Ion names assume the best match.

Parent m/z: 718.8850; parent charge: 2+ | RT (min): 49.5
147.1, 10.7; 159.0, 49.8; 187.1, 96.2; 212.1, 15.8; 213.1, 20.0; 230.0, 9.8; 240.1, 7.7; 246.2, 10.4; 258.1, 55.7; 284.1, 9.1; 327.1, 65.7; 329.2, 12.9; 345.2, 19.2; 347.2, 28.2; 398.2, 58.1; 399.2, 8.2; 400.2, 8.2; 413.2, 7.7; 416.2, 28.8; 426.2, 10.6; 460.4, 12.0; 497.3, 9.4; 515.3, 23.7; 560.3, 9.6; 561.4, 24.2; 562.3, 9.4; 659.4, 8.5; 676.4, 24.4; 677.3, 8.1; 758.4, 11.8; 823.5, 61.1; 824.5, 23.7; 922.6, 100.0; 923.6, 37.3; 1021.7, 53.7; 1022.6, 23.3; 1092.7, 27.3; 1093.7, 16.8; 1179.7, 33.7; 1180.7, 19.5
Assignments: y1+ at 147.1, a2+ at 159.0, b2+ at 187.1, a3+ at 230.0, b3-H2O+ at 240.1, y2+ at 246.2, b3+ at 258.1, b4-H2O+ at 327.1, y3-H2O+ at 329.2, b4+ at 345.2, y3+ at 347.2, b5-H2O+ at 398.2, b5-H2O+ isotope at 399.2, b5+ at 416.2, y4+ at 460.4, b6-H2O+ at 497.3, b6+ at 515.3, y5+ at 561.4, y5+ isotope at 562.3, y6-NH3+ at 659.4, y6+ at 676.4, y6+ isotope at 677.3, y7+ at 823.5, y7+ isotope at 824.5, y8+ at 922.6, y8+ isotope at 923.6, y9+ at 1021.7, y9+ isotope at 1022.6, y10+ at 1092.7, y10+ isotope at 1093.7, y11+ at 1179.7, y11+ isotope at 1180.7
Rank 1: DAASAVVFDTLTVK
ID confidence: 0.99
Intensity explained: 91%
Protein: SLH domain-containing protein (Ccel_3398, B8I1Q1)
Protein positions: 180-193
Protein's organism: Ruminiclostridium cellulolyticum
Measured neutral mass: 1435.755 Da

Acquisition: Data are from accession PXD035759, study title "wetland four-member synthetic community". Proteolytic enzyme: trypsin. MS/MS on LTQ Orbitrap Elite, fragmentation by HCD. The fragment scans are low resolution (about ±0.5 m/z).